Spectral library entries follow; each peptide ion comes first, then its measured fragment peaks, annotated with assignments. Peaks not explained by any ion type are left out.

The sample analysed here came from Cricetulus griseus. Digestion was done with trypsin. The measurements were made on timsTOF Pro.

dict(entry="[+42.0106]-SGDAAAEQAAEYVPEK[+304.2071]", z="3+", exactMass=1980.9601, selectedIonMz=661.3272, peaks={136.077: (5629, "immonium Y"), 159.079: (668, "a2+"), 187.073: (676, "b2+"), 302.100: (978, "b3+"), 329.146: (235, "internal AEQ"), 343.162: (233, "internal AAAE"), 373.138: (1335, "b4+"), 400.184: (324, "internal AAEQ"), 426.157: (185, "b5-H2O+"), 444.171: (1958, "b5+"), 451.322: (1355, "y1+"), 515.203: (586, "b6+"), 580.358: (1929, "y2+"), 644.245: (260, "b7+"), 677.413: (9999, "y3+"), 776.477: (630, "y4+"), 843.345: (202, "b9+")})
Confidence: very strong